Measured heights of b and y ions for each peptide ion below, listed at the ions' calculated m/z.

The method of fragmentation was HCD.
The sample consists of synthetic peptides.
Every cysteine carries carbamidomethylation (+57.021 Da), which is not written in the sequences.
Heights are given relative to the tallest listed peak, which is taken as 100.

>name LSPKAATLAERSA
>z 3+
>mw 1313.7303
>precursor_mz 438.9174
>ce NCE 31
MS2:
mz:201.123; intensity:31; annotation:b2 / mz:267.138; intensity:10; annotation:y5^2+ / mz:333.188; intensity:11; annotation:y3 / mz:462.231; intensity:45; annotation:y4 / mz:509.288; intensity:19; annotation:y10^2+ /
mz:533.268; intensity:100; annotation:y5 / mz:557.814; intensity:41; annotation:y11^2+ / mz:568.345; intensity:7; annotation:b6 / mz:601.330; intensity:30; annotation:y12^2+ / mz:646.352; intensity:25; annotation:y6 /
mz:669.393; intensity:14; annotation:b7 / mz:747.400; intensity:18; annotation:y7 / mz:818.437; intensity:21; annotation:y8 / mz:889.474; intensity:46; annotation:y9 / mz:1017.569; intensity:4; annotation:y10
END

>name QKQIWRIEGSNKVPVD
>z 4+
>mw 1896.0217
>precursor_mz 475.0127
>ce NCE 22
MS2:
mz:134.045; intensity:77; annotation:y1 / mz:233.113; intensity:2; annotation:y2 / mz:330.166; intensity:10; annotation:y3 / mz:490.272; intensity:4; annotation:b12^3+ / mz:523.295; intensity:66; annotation:b13^3+ /
mz:555.646; intensity:63; annotation:b14^3+ / mz:557.329; intensity:5; annotation:y5 / mz:570.320; intensity:9; annotation:b9^2+ / mz:588.669; intensity:100; annotation:b15^3+ / mz:607.330; intensity:3; annotation:y11^2+ /
mz:613.836; intensity:4; annotation:b10^2+ / mz:670.857; intensity:2; annotation:b11^2+ / mz:671.372; intensity:5; annotation:y6 / mz:700.370; intensity:4; annotation:y12^2+ / mz:734.905; intensity:7; annotation:b12^2+ /
mz:784.439; intensity:4; annotation:b13^2+
END

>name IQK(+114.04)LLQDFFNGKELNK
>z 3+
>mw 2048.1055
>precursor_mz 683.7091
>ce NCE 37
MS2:
mz:147.113; intensity:43; annotation:y1 / mz:242.150; intensity:82; annotation:b2 / mz:261.156; intensity:69; annotation:y2 / mz:344.703; intensity:14; annotation:y6^2+ / mz:374.240; intensity:44; annotation:y3 /
mz:475.259; intensity:6; annotation:y8^2+ / mz:477.274; intensity:5; annotation:b7^2+ / mz:484.288; intensity:82; annotation:b3 / mz:503.282; intensity:56; annotation:y4 / mz:548.793; intensity:6; annotation:y9^2+ /
mz:597.372; intensity:49; annotation:b4 / mz:606.306; intensity:5; annotation:y10^2+ / mz:631.377; intensity:24; annotation:y5 / mz:688.399; intensity:100; annotation:y6 / mz:710.456; intensity:21; annotation:b5 /
mz:726.878; intensity:11; annotation:y12^2+ / mz:783.420; intensity:7; annotation:y13^2+ / mz:802.442; intensity:50; annotation:y7 / mz:904.489; intensity:6; annotation:y14^2+ / mz:949.510; intensity:37; annotation:y8 /
mz:953.541; intensity:14; annotation:b7 / mz:1096.579; intensity:18; annotation:y9 / mz:1100.610; intensity:6; annotation:b8 / mz:1211.605; intensity:19; annotation:y10 / mz:1452.748; intensity:9; annotation:y12
END

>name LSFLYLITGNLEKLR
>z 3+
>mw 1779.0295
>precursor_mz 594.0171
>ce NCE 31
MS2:
mz:175.119; intensity:5; annotation:y1 / mz:201.123; intensity:24; annotation:b2 / mz:288.203; intensity:4; annotation:y2 / mz:348.192; intensity:23; annotation:b3 / mz:386.737; intensity:2; annotation:y6^2+ /
mz:415.248; intensity:6; annotation:y7^2+ / mz:416.298; intensity:4; annotation:y3 / mz:461.276; intensity:5; annotation:b4 / mz:465.772; intensity:29; annotation:y8^2+ / mz:522.314; intensity:37; annotation:y9^2+ /
mz:545.341; intensity:6; annotation:y4 / mz:578.856; intensity:50; annotation:y10^2+ / mz:624.339; intensity:6; annotation:b5 / mz:658.425; intensity:4; annotation:y5 / mz:660.388; intensity:100; annotation:y11^2+ /
mz:716.930; intensity:41; annotation:y12^2+ / mz:737.423; intensity:4; annotation:b6 / mz:772.468; intensity:7; annotation:y6 / mz:790.464; intensity:52; annotation:y13^2+ / mz:829.489; intensity:30; annotation:y7 /
mz:833.980; intensity:57; annotation:y14^2+ / mz:930.537; intensity:61; annotation:y8 / mz:1043.621; intensity:35; annotation:y9 / mz:1156.705; intensity:11; annotation:y10 / mz:1319.768; intensity:4; annotation:y11
END

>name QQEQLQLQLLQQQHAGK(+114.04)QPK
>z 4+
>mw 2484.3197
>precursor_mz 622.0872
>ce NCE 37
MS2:
mz:147.113; intensity:28; annotation:y1 / mz:244.166; intensity:100; annotation:y2 / mz:257.124; intensity:34; annotation:b2 / mz:372.224; intensity:13; annotation:y3 / mz:386.167; intensity:39; annotation:b3 /
mz:440.243; intensity:9; annotation:y7^2+ / mz:514.226; intensity:100; annotation:b4 / mz:568.302; intensity:17; annotation:y9^2+ / mz:614.362; intensity:10; annotation:y4 / mz:627.310; intensity:49; annotation:b5 /
mz:632.331; intensity:24; annotation:y10^2+ / mz:671.383; intensity:58; annotation:y5 / mz:688.873; intensity:63; annotation:y11^2+ / mz:742.421; intensity:58; annotation:y6 / mz:745.415; intensity:82; annotation:y12^2+ /
mz:755.368; intensity:44; annotation:b6 / mz:809.445; intensity:15; annotation:y13^2+ / mz:865.987; intensity:12; annotation:y14^2+ / mz:868.452; intensity:7; annotation:b7 / mz:879.480; intensity:56; annotation:y7 /
mz:1007.538; intensity:23; annotation:y8 / mz:1135.597; intensity:23; annotation:y9 / mz:1263.655; intensity:14; annotation:y10 / mz:1376.739; intensity:13; annotation:y11
END

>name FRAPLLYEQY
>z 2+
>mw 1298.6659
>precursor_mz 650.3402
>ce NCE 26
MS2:
mz:182.081; intensity:24; annotation:y1 / mz:304.177; intensity:6; annotation:b2 / mz:310.140; intensity:38; annotation:y2 / mz:349.721; intensity:2; annotation:b6^2+ / mz:375.214; intensity:7; annotation:b3 /
mz:431.253; intensity:21; annotation:b7^2+ / mz:439.182; intensity:9; annotation:y3 / mz:495.774; intensity:31; annotation:b8^2+ / mz:559.803; intensity:17; annotation:b9^2+ / mz:585.351; intensity:25; annotation:b5 /
mz:602.246; intensity:11; annotation:y4 / mz:698.435; intensity:100; annotation:b6 / mz:715.330; intensity:4; annotation:y5 / mz:861.498; intensity:91; annotation:b7 / mz:925.467; intensity:3; annotation:y7 /
mz:990.541; intensity:86; annotation:b8 / mz:996.504; intensity:3; annotation:y8 / mz:1118.599; intensity:24; annotation:b9
END